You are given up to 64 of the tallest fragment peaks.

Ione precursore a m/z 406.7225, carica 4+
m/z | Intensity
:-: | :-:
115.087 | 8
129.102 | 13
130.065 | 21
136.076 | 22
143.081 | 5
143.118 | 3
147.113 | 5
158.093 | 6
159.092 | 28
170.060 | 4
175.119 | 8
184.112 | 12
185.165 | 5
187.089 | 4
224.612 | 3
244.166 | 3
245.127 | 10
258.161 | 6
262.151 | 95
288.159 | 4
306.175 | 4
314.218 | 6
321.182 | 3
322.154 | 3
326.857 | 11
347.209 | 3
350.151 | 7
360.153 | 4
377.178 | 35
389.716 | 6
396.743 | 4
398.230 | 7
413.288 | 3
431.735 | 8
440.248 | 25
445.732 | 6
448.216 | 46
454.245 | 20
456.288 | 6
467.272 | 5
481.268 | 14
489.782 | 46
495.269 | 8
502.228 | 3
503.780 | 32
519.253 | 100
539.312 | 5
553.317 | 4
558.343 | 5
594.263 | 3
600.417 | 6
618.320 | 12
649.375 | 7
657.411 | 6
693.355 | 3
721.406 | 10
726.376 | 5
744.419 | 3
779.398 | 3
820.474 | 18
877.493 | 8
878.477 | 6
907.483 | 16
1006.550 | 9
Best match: KGKPFYWVVAADSR
Estimated confidence: 0.99
Other candidates: nothing close
Precursor error: +2.4 ppm
Bonds covered: 10 of 13
Source protein: Small ribosomal subunit protein bS16 (rpsP, F0RAW8)
Position in protein: 13-26
Order taken from the database: K1-K3, P4-F5
Assigned peaks:
mz,ion
519.253,y5
262.151,y2
448.216,y4
377.178,y3
503.780,b8²⁺
159.092,imm W
136.076,imm Y
454.245,b7²⁺
907.483,b7
618.320,y6
245.127,y2-NH3
721.406,b6
1006.550,b8
175.119,y1
115.087,internal-AA-CO
495.269,b8-NH3²⁺
350.151,internal-YW
445.732,b7-NH3²⁺
314.218,b3
158.093,y1-NH3
143.081,internal-AA
558.343,b5
553.317,b9²⁺
360.153,y3-NH3
322.154,internal-YW-CO
224.612,y4²⁺
502.228,y5-NH3

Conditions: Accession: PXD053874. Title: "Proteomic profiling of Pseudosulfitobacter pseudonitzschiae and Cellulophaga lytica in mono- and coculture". Organisms in this study: Cellulophaga lytica and Pseudosulfitobacter pseudonitzschiae. Enzyme: trypsin. Fragmentation: HCD; instrument: Orbitrap Exploris 480.